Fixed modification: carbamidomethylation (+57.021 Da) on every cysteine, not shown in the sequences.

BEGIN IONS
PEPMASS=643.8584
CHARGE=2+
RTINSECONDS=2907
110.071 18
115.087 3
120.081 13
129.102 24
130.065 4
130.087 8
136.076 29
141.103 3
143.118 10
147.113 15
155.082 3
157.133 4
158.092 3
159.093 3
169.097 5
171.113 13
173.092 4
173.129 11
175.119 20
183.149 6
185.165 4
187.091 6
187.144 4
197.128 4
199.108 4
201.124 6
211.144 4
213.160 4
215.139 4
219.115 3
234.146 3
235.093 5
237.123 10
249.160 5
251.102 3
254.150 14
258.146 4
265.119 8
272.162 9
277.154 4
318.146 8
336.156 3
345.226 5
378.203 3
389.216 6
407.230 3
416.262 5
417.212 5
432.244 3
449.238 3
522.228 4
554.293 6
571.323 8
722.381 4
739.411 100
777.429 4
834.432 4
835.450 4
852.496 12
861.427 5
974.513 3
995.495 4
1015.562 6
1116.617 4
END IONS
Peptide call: VATYLPAPEGLR
Probability: 99%
Modifications: none
Elemental formula: C59H95N15O17
Error: -0.6 ppm
Protein: Tenascin (TNC, G1TW43)
Residues: 708-719
Species: Oryctolagus cuniculus
Stretches of unproven order: V1-A2, P6-A7, P8-E9, G10-L11
What each peak is:
  136.076 Imm-Y
  141.103 internal-PA-CO
  143.118 a2
  155.082 internal-AT-H2O
  158.092 y1-NH3
  169.097 internal-PA
  171.113 b2
  173.092 internal-AT
  175.119 y1
  183.149 internal-LP-CO
  211.144 internal-LP
  237.123 internal-TY-CO
  249.160 internal-YL-CO
  254.150 b3-H2O
  265.119 internal-TY
  272.162 b3
  277.154 internal-YL
  318.146 internal-ATY-H2O
  336.156 internal-ATY
  345.226 y3
  378.203 internal-TYL
  417.212 b4-H2O
  449.238 internal-ATYL
  554.293 y5-NH3
  571.323 y5
  722.381 y7-NH3
  739.411 y7
  852.496 y8
  1015.562 y9
  1116.617 y10

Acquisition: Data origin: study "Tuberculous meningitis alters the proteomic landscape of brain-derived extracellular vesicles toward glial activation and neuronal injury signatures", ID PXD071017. Species: Oryctolagus cuniculus. Conditions of this sample: material: brain-derived extracellular vesicles. Digestion: trypsin. The mass spectrometer used for acquisition was Orbitrap Exploris 240.